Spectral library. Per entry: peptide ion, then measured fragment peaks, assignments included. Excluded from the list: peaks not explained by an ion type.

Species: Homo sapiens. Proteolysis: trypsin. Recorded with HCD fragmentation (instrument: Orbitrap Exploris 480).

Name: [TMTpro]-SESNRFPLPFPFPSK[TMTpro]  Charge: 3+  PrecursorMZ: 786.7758
120.081 57 imm F
305.214 23 whole tag
318.206 15 y(3)++
391.740 4 y(4)++
392.246 8 b(1)+
439.736 14 b(5)++
451.320 46 y(1)+
493.293 5 a(2)+
521.289 9 b(2)+
538.353 17 y(2)+
553.283 4 b(7)-NH3++
561.797 5 b(7)++
608.320 6 b(3)+
618.339 15 b(8)++
635.405 100 y(3)+
666.866 11 b(9)++
740.400 18 b(10)++
782.473 14 y(4)+
788.926 6 b(11)++
861.439 15 b(5)-NH3+
862.462 6 b(12)++
862.962 9 b(12)++ isotope
878.465 6 b(5)+
879.526 32 y(5)+
901.983 7 b(13)-H2O++
902.485 13 b(13)-H2O++ isotope
997.536 6 a(6)+
1008.507 21 b(6)-NH3+
1025.532 5 b(6)+
1123.653 8 y(7)+
1207.677 19 a(8)+
1218.646 10 b(8)-NH3+
1235.672 9 b(8)+
1451.797 25 a(10)+
1479.796 10 b(10)+
1695.919 19 a(12)+
1723.911 6 b(12)+
Conf.: very high

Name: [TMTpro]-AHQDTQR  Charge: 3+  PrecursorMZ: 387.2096
110.071 100 imm H
112.087 6 imm R-NH3
157.108 2 y(1)-H2O+
158.092 12 y(1)-NH3+
175.119 48 y(1)+
230.114 3 int(TQ)
257.159 5 b(2)++
286.152 5 y(2)-NH3+
303.178 6 y(2)+
305.215 10 whole tag
312.184 2 b(3)-H2O++
327.130 3 int(QDT-H2O)
345.141 2 int(QDT)
348.257 15 a(1)+
376.252 52 b(1)+
378.702 3 b(4)++
392.688 3 y(6)++
404.225 18 y(3)+
485.316 4 a(2)+
501.243 2 y(4)-H2O+
513.311 8 b(2)+
519.253 14 y(4)+
629.301 3 y(5)-H2O+
630.282 7 y(5)-NH3+
647.312 14 y(5)+
767.343 2 y(6)-NH3+
784.371 4 y(6)+
Conf.: very high